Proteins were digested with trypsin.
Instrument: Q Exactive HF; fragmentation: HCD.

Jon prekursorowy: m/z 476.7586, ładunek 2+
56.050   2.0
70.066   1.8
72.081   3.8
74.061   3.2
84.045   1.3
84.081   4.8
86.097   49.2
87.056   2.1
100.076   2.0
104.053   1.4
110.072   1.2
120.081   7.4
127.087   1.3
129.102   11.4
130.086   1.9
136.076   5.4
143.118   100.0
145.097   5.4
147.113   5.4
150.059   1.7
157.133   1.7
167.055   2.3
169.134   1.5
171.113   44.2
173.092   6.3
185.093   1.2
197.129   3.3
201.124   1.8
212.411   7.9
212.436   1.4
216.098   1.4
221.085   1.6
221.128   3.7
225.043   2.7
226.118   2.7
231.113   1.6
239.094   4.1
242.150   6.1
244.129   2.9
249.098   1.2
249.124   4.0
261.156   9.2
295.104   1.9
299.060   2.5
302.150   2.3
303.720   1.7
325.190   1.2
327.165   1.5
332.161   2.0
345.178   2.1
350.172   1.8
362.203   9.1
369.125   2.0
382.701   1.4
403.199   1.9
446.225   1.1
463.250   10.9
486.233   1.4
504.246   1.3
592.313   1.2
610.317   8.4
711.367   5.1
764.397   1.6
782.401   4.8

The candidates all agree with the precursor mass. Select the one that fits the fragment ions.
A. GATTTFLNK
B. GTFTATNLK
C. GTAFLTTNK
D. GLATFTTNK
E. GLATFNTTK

D, peptide GLATFTTNK. How many b and y ions does each candidate match? 3 for A, 1 for B, 4 for C, 9 for D and 7 for E.

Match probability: 99%
Ion assignments:
m/z 74.061: T immonium
m/z 84.081: K-NH3 immonium
m/z 86.097: L/I immonium
m/z 87.056: N immonium
m/z 120.081: F immonium
m/z 129.102: y1-H2O+
m/z 130.086: y1-NH3+
m/z 143.118: a2+
m/z 145.097: AT-CO internal
m/z 147.113: y1+
m/z 171.113: b2+
m/z 173.092: AT internal
m/z 216.098: TN internal
m/z 221.128: TF-CO internal
m/z 231.113: TF-H2O internal
m/z 242.150: b3+
m/z 244.129: y2-NH3+
m/z 249.124: TF internal
m/z 261.156: y2+
m/z 325.190: b4-H2O+
m/z 332.161: TFT-H2O internal
m/z 345.178: y3-NH3+
m/z 350.172: TFT internal
m/z 362.203: y3+
m/z 382.701: y7-H2O++
m/z 446.225: y4-NH3+
m/z 463.250: y4+
m/z 592.313: y5-H2O+
m/z 610.317: y5+
m/z 711.367: y6+
m/z 764.397: y7-H2O+
m/z 782.401: y7+